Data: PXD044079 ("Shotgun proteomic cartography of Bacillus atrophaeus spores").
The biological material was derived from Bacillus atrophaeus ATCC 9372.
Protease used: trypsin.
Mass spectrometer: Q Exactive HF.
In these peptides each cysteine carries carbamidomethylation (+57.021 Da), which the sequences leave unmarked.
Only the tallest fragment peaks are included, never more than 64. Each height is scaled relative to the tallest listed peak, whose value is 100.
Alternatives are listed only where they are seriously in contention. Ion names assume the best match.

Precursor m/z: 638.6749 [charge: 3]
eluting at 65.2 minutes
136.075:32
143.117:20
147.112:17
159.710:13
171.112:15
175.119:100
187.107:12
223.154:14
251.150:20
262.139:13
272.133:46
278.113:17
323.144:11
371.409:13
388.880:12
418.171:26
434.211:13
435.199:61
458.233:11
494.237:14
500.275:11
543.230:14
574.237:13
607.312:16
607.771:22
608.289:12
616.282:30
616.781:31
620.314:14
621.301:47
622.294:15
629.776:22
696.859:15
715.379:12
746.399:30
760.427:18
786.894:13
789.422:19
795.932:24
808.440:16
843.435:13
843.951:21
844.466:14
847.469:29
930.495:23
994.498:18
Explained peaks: [(175.119, "y1"), (760.427, "y6"), (847.469, "y7"), (994.498, "y8"), (251.150, "b2"), (494.237, "b4"), (930.495, "y8-CH4SO"), (789.422, "b7-H2O"), (223.154, "a2")]
Potential peptides:
#1 HLNEIVTLM(ox)SDQLTKR - 90%
Elemental formula: C81H140N24O27S
Monoisotopic mass: 1913.0040 Da
Mass error: -0.6 ppm
Explained intensity: 26%
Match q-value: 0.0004
Protein match: ClpC (BATR1942_19040, A0ABN3ZFB9)
Protein positions: 718-733
Species: Bacillus atrophaeus
Residues whose order the peaks leave open: H1-L2, N3-E4, I5-L8, D11-K15